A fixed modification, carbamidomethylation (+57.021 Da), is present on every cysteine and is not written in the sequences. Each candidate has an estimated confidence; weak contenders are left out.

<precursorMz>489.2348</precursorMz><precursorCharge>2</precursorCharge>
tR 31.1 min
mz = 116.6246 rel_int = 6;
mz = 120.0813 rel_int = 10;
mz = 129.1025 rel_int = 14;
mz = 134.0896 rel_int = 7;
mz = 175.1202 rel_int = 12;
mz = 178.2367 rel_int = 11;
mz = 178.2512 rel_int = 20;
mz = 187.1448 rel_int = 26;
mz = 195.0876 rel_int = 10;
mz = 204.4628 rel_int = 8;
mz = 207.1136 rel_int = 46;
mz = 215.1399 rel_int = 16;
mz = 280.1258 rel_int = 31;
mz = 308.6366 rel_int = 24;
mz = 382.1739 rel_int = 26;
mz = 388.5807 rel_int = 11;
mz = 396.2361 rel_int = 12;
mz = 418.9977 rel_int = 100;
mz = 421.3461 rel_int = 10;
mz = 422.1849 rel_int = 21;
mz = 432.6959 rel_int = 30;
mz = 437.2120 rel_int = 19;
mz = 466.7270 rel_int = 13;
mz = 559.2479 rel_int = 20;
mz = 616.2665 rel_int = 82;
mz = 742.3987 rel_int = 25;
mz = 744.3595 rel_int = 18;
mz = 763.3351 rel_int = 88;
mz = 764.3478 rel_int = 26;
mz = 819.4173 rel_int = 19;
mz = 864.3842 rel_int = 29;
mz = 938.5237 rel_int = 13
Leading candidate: LTFGHCSR
Conf.: near certain
Competing matches: none found
Modified residues: only the fixed ones | Molecular formula: C41H64N14O12S | Calculated mass: 976.4549 Da | Mass error: +0.2 ppm | Intensity explained: 53% | Cleavages seen: 6 of 7 | Source protein: Protein irg-7 (irg-7, A0A131MBU3) | Location: 1469-1476 | Species: Caenorhabditis elegans
Explained peaks:
imm F: 120.0813
y(1): 175.1202
a(2): 187.1448
internal GH: 195.0876
b(2): 215.1399
y(4)++: 280.1258
y(5)++: 308.6366
y(6)++: 382.1739
y(3): 422.1849
y(7)++: 432.6959
y(4): 559.2479
y(5): 616.2665
y(6): 763.3351
y(7): 864.3842

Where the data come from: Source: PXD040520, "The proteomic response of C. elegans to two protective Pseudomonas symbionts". The material is from Caenorhabditis elegans. About 1,500 worms per replicate were lysed with SDS/guanidinium buffer, sonicated with glass beads, reduced, alkylated and digested by SP3. Label-free DDA HCD nanoLC-MS/MS used a 2 h gradient on a 50 cm C18 column with an Orbitrap Fusion Lumos. The sample: material: whole body; genotype: wild type; treatment: Escherichia coli OP50 (control); time: 12 h post L4 (young adult); medium: peptone-free medium plates. The peptides result from digestion with trypsin. The measurements used Orbitrap Fusion Lumos as the mass spectrometer and HCD for fragmentation.